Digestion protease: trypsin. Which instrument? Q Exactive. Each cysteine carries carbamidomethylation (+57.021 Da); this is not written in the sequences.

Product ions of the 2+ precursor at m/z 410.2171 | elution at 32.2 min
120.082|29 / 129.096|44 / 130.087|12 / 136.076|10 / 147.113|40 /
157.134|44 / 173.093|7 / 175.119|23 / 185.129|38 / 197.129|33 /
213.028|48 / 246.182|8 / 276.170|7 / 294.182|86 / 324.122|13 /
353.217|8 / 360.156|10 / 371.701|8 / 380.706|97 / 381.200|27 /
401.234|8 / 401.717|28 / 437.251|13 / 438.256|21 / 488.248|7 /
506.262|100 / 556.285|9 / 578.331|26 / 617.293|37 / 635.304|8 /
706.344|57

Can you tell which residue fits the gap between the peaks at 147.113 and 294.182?
The spacing comes out at 147.069. That corresponds to phenylalanine (F), residue mass 147.068.

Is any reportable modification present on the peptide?
Modifications to report: none.

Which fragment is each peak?
mz,ion
147.113,y1
294.182,y2
506.262,y4
635.304,y5
706.344,y6
185.129,b2
130.087,y1-NH3
276.170,y2-H2O
488.248,y4-H2O
617.293,y5-H2O
157.134,a2
360.156,internal PDF
120.082,immonium F

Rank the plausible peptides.
IAEPDFK
Certainty: 0.99
Lower-ranked matches: none found

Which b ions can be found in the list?
b2.

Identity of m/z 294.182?
For m/z 294.182, the assignment is y2: the last 2 residues (FK), charge 1+.

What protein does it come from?
Medium/long-chain acyl-CoA thioesterase YigI (BruAb2_0823, Q577G8), residues 6 to 12.